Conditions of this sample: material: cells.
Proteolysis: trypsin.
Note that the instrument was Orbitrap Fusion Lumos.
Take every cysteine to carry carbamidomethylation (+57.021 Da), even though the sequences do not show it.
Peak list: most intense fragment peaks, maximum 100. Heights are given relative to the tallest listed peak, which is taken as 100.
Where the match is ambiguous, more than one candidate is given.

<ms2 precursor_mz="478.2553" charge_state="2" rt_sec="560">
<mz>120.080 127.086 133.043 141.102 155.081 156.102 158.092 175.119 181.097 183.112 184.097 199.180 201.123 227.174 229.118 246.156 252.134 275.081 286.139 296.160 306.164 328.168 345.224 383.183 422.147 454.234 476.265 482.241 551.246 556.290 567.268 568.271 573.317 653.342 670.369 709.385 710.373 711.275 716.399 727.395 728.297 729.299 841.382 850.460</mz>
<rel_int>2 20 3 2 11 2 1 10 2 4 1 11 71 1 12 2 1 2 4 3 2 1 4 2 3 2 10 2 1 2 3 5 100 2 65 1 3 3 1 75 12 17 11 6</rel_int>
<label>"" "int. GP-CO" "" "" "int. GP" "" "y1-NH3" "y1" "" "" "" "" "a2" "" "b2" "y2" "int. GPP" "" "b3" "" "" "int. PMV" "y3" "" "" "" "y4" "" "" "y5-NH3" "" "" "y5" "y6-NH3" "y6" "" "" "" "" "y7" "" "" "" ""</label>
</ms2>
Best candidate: DLGPPMVAR
Match confidence: firm
Formula: C41H70N12O12S
Theoretical neutral mass: 954.4957 Da
Intensity explained: 79%
Order taken from the database: D1-L2